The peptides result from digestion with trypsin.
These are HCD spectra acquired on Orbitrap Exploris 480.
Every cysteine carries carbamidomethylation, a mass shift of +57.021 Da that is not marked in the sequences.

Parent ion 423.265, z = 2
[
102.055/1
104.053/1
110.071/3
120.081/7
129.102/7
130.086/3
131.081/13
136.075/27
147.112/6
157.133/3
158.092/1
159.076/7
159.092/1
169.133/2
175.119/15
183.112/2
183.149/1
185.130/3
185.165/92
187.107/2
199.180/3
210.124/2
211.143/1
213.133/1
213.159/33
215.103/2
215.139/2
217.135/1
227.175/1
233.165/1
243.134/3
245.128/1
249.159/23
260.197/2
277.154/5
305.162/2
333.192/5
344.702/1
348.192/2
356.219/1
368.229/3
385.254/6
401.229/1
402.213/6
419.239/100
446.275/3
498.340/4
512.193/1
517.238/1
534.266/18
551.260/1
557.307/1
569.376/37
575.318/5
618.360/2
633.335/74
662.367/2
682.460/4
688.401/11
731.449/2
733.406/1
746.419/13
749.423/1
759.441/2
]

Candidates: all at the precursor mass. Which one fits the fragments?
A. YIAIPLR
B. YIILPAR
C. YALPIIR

Selected: A, YIAIPLR. Matched b and y ions: 7 for A, 4 for B and 4 for C.

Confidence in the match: confident, 99%
Labelled peaks: 136.08 (immonium Y), 158.09 (y(1)-NH3), 175.12 (y(1)), 249.16 (a(2)), 277.15 (b(2)), 348.19 (b(3)), 368.23 (y(3)-NH3), 385.25 (y(3)), 498.34 (y(4)), 569.38 (y(5)), 682.46 (y(6))
Probable co-eluting peptide: VIVDPFR (2+, m/z 423.25): 213.16 (b(2)), 419.24 (y(3)), 534.27 (y(4)), 633.34 (y(5)), 746.42 (y(6))